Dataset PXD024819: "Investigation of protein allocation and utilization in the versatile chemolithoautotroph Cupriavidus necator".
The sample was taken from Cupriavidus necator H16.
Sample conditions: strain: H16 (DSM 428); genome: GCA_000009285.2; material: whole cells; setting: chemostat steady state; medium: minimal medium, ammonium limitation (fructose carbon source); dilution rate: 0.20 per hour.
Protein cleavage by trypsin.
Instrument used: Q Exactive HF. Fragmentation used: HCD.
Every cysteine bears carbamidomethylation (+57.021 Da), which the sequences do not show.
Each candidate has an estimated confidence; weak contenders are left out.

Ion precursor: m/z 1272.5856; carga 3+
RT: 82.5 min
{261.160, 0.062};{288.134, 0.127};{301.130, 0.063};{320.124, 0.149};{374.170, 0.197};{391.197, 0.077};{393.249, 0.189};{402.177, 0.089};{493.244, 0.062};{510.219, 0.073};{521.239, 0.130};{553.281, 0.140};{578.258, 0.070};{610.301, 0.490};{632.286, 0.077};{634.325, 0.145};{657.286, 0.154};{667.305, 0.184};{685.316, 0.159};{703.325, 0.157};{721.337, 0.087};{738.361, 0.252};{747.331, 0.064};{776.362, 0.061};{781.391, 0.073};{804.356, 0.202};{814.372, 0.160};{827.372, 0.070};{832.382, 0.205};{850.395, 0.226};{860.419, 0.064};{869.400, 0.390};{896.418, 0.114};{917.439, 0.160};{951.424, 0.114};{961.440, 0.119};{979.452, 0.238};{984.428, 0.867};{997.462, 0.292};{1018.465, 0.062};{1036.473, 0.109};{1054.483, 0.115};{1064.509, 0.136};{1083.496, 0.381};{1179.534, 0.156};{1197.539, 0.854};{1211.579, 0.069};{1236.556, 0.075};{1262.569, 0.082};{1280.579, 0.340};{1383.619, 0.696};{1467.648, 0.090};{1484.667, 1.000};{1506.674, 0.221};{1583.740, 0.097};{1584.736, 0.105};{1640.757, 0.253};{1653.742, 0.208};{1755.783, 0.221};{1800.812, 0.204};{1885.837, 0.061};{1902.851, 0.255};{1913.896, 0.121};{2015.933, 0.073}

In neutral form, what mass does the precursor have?
Take the m/z, subtract 1.00728, multiply what remains by 3, and you get 3814.735 Da.

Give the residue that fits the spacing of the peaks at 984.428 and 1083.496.
The two peaks differ by 99.068; this matches valine (V), residue mass 99.068.

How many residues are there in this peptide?
The peptide is 34 residues long.

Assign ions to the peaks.
393.249 (y3), 553.281 (y4), 610.301 (y5), 738.361 (y6), 869.400 (y7), 984.428 (y8), 1083.496 (y9), 1197.539 (y10), 1383.619 (y11), 1484.667 (y12), 1583.740 (y13), 1640.757 (y14), 1755.783 (y15), 1902.851 (y16), 2015.933 (y17), 632.286 (b7), 703.325 (b8), 850.395 (b9), 997.462 (b10), 1054.483 (b11), 1280.579 (b13), 1506.674 (b15), 1653.742 (b16), 1800.812 (b17), 1913.896 (b18), 721.337 (y6-17), 1179.534 (y10-18), 1467.648 (y12-17), 1885.837 (y16-17), 685.316 (b8-18), 832.382 (b9-18), 979.452 (b10-18), 1036.473 (b11-18), 1262.569 (b13-18), 261.160 (internal FI), 288.134 (internal TW), 301.130 (internal WN), 320.124 (internal FDG), 374.170 (internal PEF), 402.177 (internal TWN), 521.239 (internal PEFF), 634.325 (internal PEFFI), 747.331 (internal PEPEFF), 781.391 (internal PEFFIF), 1584.736 (y13+i)

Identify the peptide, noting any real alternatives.
STGLGDTAFFGPEPEFFIFDGVTWNVDMQGCFVK (confident, 99%)

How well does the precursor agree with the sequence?
Taking 1272.5847 as the calculated m/z, the error equals +0.7 ppm.

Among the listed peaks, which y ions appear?
y3, y4, y5, y6, y7, y8, y9, y10, y11, y12, y13, y14, y15, y16 and y17.